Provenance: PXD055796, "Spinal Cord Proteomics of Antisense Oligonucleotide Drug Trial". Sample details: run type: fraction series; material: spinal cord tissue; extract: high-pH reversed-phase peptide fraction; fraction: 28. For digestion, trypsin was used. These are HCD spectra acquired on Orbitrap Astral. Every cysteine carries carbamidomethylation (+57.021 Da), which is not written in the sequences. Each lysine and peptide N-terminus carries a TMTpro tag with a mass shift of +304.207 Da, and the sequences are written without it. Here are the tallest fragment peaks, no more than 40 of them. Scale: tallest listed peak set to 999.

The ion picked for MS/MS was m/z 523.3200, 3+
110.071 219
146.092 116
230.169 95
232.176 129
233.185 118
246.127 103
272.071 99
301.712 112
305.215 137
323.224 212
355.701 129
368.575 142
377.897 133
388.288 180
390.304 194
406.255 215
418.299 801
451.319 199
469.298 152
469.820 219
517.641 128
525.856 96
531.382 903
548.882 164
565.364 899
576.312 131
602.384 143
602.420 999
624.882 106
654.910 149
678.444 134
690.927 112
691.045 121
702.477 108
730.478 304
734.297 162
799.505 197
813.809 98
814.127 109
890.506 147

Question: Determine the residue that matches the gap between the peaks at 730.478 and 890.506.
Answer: The separation is 160.028, consistent with cysteine (C) with carbamidomethylation at residue mass 160.031.

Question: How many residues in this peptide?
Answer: 8 residues in total.

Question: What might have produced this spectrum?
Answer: IIAQCLNK (prob. 99%)

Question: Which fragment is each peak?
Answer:
b3+ 602.420
b2+ 531.382
y2+ 565.364
b1+ 418.299
b4+ 730.478
y1+ 451.319
a1+ 390.304
b5+ 890.506
intact tag 305.215
y3+ 678.444
p-NH3+++ 517.641